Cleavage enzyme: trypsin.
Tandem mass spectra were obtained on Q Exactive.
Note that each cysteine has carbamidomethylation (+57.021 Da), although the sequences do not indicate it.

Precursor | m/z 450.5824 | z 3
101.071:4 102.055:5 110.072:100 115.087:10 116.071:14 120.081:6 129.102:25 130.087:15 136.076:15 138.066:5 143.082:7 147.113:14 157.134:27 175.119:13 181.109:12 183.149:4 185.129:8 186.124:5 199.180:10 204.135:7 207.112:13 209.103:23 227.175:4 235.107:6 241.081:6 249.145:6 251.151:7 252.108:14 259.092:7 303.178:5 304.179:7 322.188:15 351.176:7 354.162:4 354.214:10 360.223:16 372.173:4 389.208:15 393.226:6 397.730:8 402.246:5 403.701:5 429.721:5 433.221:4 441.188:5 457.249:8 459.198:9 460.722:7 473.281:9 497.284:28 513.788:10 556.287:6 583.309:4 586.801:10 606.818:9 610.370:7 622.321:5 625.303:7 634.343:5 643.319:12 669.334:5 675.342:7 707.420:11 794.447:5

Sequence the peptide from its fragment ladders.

The precursor at m/z 450.5824, charge 3+, has a neutral mass of 1348.725 Da.

y ladder (C-terminus first), start = water + proton (19.018):
y1 147.113: +128.095 = K
y3 360.223: +213.110 = maybe G + R, or N + V; order not shown
y4 497.284: +137.061 = H
y5 610.370: +113.086 = L/I
y6 707.420: +97.050 = P
y7 794.447: +87.027 = S
From the last y ion to the whole peptide (MH+): 555.29 = unidentified residues

b ladder from the N-terminus, baseline proton = 1.007:
b2 185.129: +184.122 = maybe A + L/I; order not shown
b3 322.188: +137.059 = H
b4 393.226: +71.038 = A
b5 556.287: +163.061 = Y
b6 643.319: +87.032 = S

Together the steps give [184.122]HAYSPLH[213.110]K, with each open stretch written as its mass. Mass does not tell L from I, so L stands for either.

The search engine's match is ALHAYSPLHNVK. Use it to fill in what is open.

184.122 = AL (calculated 184.121)
213.110 = NV (calculated 213.111)
Whole peptide: calculated 1348.725 Da, measured 1348.725.

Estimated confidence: secure
Peak assignments: 110.072 -> imm. H | 129.102 -> y1-H2O | 130.087 -> y1-NH3 | 136.076 -> imm. Y | 147.113 -> y1 | 157.134 -> a2 | 181.109 -> int HA-CO | 185.129 -> b2 | 207.112 -> int AY-CO | 209.103 -> int HA | 235.107 -> int AY | 249.145 -> y4++ | 251.151 -> int LH | 252.108 -> int HN | 304.179 -> b3-H2O | 322.188 -> b3 | 351.176 -> int HNV | 354.214 -> y6++ | 360.223 -> y3 | 389.208 -> y10+++ | 393.226 -> b4 | 397.730 -> y7++ | 459.198 -> int HAYS | 497.284 -> y4 | 556.287 -> b5 | 583.309 -> y10++ | 610.370 -> y5 | 625.303 -> b6-H2O | 643.319 -> b6 | 707.420 -> y6 | 794.447 -> y7